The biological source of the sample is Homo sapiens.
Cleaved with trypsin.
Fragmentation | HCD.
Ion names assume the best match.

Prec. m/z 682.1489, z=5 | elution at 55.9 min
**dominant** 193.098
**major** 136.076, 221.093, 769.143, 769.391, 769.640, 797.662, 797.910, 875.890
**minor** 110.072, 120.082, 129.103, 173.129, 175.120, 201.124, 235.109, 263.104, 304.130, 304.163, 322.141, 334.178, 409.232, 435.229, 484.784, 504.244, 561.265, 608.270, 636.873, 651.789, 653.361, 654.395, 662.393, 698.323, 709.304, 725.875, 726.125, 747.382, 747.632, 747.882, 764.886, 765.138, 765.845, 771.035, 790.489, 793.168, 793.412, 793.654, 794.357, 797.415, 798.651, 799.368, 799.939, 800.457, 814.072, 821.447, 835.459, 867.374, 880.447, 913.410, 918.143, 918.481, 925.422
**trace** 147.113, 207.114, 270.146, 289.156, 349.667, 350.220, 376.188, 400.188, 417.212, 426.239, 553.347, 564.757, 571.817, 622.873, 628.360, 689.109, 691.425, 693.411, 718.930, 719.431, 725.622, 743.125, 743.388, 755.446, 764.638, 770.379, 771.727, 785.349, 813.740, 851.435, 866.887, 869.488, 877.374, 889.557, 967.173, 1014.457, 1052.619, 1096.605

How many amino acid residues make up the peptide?
It contains 31 residues.

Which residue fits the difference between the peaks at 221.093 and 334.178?
The step is 113.085; leucine or isoleucine (L/I) has residue mass 113.084 and matches it.

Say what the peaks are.
- 175.120: y1
- 304.163: y2
- 504.244: y4
- 561.265: y5
- 698.323: y6
- 349.667: y6(2+)
- 799.368: y7
- 400.188: y7(2+)
- 913.410: y8
- 1014.457: y9
- 564.757: y10(2+)
- 608.270: y11(2+)
- 651.789: y12(2+)
- 709.304: y13(2+)
- 765.845: y14(2+)
- 794.357: y15(2+)
- 875.890: y16(2+)
- 925.422: y17(2+)
- 771.035: y21(3+)
- 813.740: y22(3+)
- 851.435: y23(3+)
- 880.447: y24(3+)
- 918.143: y25(3+)
- 967.173: y26(3+)
- 221.093: b2
- 334.178: b3
- 1096.605: b10
- 785.349: y15-H2O(2+)
- 866.887: y16-H2O(2+)
- 867.374: y16-NH3(2+)
- 193.098: a2
- 173.129: int(LS-CO)
- 201.124: int(LS)
- 207.114: int(SF-CO)
- 235.109: int(SF)
- 304.130: int(SSF-H2O)
- 322.141: int(SSF)
- 435.229: int(LSSF)
- 110.072: Imm-H
- 120.082: Imm-F
- 136.076: Imm-Y
- 814.072: y22(3+) 13C
- 918.481: y25(3+) 13C

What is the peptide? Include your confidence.
GYLSSFLSLKYGLKVYGIDSSNTNTHGAEER
Confidence: secure, 99%
Could also be: none close

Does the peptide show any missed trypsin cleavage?
2 skipped, after K10 and K14.